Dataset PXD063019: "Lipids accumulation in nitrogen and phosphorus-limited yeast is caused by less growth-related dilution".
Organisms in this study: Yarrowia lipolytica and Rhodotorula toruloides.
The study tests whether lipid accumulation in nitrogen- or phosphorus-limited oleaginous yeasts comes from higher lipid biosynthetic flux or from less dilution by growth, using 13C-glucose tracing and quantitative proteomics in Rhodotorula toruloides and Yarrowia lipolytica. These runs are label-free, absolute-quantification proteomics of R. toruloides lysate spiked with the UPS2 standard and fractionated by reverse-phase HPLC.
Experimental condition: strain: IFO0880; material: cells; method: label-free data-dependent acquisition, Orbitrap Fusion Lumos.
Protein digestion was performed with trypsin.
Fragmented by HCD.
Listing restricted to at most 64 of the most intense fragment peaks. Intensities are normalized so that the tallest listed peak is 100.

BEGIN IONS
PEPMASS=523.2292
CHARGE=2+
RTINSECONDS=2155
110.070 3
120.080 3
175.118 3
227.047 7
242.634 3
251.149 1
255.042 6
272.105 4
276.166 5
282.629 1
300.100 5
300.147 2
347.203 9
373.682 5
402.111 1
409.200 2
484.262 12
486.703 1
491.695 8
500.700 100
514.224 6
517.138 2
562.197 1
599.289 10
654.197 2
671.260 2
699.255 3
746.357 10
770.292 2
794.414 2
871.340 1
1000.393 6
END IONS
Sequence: C(nem)AFDHATR
ID confidence: almost certain, 99%
Elemental formula: C44H64N14O14S
From protein: Complex III subunit 7 (AAT19DRAFT_15681, A0A2T0A7X4)
Location: 115-122
Precursor neutral mass: 1044.444 Da
Fragment assignments:
y(4): 484.262
y(6): 746.357
y(5): 599.289
y(3): 347.203
parent-H2O++: 514.224
b(2): 300.100
y(6)++: 373.682
y(2): 276.166
a(2): 272.105
y(1): 175.118
y(4)++: 242.634
b(5): 699.255
immonium F: 120.080
immonium H: 110.070
a(5): 671.260
y(5)++: 300.147
y(7)++: 409.200
b(6): 770.292
b(7): 871.340
b(4): 562.197